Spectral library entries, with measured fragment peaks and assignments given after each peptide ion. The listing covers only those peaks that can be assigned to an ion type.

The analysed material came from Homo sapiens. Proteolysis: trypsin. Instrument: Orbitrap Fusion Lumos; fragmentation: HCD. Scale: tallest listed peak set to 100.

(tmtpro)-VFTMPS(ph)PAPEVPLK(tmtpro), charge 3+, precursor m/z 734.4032
120.0805 7 imm F
183.1485 3 int PL-CO
199.1071 8 int PE-CO
211.1436 2 int PL
227.1019 43 int PE
265.0579 2 int PS(ph)
305.2136 4 intact tag
326.1703 24 int PEV
331.2315 19 y3^2
376.2879 2 a1
380.7655 3 y4^2
404.2822 9 b1
433.1472 6 int PS(ph)PA
451.3195 37 y1
493.8128 5 y6^2
551.3506 8 b2
564.4031 16 y2
624.4026 2 a3
634.3871 7 b3-H2O
652.3977 27 b3
661.4556 100 y3
755.4425 7 a4
760.5237 9 y4
765.4271 15 b4-H2O
783.4376 66 b4
889.5659 2 y5
949.5110 13 b6-H3PO4
986.6177 17 y6
1046.5597 2 b7-H3PO4
1117.5990 15 b8-H3PO4
1187.5809 3 a8
1215.5746 5 b8
Match probability: 0.99